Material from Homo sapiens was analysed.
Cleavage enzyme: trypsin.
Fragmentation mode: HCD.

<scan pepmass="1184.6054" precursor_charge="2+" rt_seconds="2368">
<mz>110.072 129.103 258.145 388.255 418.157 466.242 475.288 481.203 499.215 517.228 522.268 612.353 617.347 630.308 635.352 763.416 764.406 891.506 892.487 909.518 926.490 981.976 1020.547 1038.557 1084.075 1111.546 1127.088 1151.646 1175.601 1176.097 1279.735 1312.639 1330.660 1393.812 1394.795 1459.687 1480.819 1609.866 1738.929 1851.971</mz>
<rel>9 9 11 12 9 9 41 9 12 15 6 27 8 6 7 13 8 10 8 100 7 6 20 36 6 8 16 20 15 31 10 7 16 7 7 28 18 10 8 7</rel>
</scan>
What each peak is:
y3: 388.255
y4: 475.288
y5: 612.353
y8: 909.518
y9: 1038.557
y10: 1151.646
y11: 1279.735
y13: 1480.819
y14: 1609.866
y15: 1738.929
y16: 1851.971
y16(2+): 926.490
y21(2+): 1127.088
b5: 418.157
b6: 517.228
b7: 630.308
b13: 1330.660
b14: 1459.687
b21(2+): 1111.546
y1-18: 129.103
y2-17: 258.145
y8-18: 891.506
y8-17: 892.487
y9-18: 1020.547
b6-18: 499.215
b13-18: 1312.639
b19-18(2+): 981.976
precursor-18(2+): 1175.601
precursor-17(2+): 1176.097
internal HSLQ: 466.242
internal PSLHS: 522.268
internal PSLHSL: 635.352
imm H: 110.072
Peptide call: DSTGGVLEESNKIEPSLHSLQK (99%)
Modifications: none | Elemental formula: C100H166N28O38 | Theoretical neutral mass: 2367.1918 Da | Bonds covered: 14 of 21 | Protein match: Protein-lysine methyltransferase METTL21C (METTL21C, Q5VZV1) | Location: 36-57 | Organism: Homo sapiens | Measured neutral mass: 2367.196 Da